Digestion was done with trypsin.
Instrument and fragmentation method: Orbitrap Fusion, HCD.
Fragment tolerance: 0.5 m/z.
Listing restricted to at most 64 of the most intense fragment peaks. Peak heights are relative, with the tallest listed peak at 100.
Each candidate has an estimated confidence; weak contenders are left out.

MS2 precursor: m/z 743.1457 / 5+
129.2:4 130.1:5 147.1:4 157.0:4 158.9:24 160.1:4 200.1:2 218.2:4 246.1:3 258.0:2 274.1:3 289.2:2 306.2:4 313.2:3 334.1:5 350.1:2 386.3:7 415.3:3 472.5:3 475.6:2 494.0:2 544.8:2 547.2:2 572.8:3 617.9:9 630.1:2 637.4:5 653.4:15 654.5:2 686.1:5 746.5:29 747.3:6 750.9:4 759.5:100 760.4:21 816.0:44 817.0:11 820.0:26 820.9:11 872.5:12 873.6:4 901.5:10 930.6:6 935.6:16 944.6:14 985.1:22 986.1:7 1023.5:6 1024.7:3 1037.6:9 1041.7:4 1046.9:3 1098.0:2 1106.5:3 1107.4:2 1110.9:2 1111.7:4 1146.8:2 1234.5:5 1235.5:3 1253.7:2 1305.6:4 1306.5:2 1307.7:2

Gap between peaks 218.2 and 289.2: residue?
The step is 71.0; alanine (A) has residue mass 71.0 and matches it.

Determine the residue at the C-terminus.
Residue: lysine (K).

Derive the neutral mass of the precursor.
M = (m/z − 1.00728) × 5 = 3710.692 Da.

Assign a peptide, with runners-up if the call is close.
{"REEFRPEAEEEDIIGSWFWAGDEDRFEPAAK": "almost certain"}

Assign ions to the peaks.
b12++ = 759.5 | b13++ = 816.0 | y13++ = 746.5 | y14++ = 820.0 | imm. W = 158.9 | y17++ = 985.1 | b16-H2O++ = 935.6 | y12++ = 653.4 | b16++ or b7 = 944.6 | b14++ = 872.5 | b17++ = 1037.6 | y11++ = 617.9 | y4 = 386.3 | y11 = 1234.5 | b10++ = 637.4 | y1-NH3 = 130.1 | y2 = 218.2 | y18++ = 1041.7 | y1 = 147.1 | y12 = 1305.6 | b9++ = 572.8 | y11 13C = 1235.5 | b3 = 415.3 | y3 = 289.2 | y19++ = 1098.0 | y2-H2O = 200.1 | y12 13C = 1306.5

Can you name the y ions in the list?
y1, y2, y3, y4, y11, y12, y13, y14, y17, y18 and y19.

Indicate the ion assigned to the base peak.
Ion b12++ is the peak at m/z 759.5: the first 12 residues (REEFRPEAEEED), charge 2+.